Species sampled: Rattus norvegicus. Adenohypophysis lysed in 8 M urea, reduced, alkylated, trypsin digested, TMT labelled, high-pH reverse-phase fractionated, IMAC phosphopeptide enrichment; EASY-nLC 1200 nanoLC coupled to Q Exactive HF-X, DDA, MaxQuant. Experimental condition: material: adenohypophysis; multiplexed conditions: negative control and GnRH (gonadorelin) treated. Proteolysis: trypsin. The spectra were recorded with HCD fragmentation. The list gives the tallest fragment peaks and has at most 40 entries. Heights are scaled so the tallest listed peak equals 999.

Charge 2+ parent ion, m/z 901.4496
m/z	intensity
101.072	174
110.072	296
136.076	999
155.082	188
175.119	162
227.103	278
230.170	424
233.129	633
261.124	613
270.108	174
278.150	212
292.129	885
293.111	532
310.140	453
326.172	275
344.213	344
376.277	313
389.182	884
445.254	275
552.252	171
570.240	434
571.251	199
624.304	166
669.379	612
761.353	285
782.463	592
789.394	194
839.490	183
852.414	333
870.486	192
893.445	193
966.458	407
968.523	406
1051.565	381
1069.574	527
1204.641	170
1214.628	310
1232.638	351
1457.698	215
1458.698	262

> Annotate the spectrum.
imm. Y	136.076
y2-H2O	292.129
int PYQ	389.182
int YP-CO	233.129
int YP	261.124
b4	669.379
b5	782.463
y2-NH3	293.111
b8	1069.574
y2	310.140
intact tag	230.170
b7	968.523
b8-H2O	1051.565
b9	1232.638
b1	344.213
b9-H2O	1214.628
int PE	227.103
int PEV	326.172
b6	839.490
imm. Q	101.072
a9	1204.641

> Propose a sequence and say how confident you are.
(+229.16)-NPEVIGETYPYQY
Confidence: 99%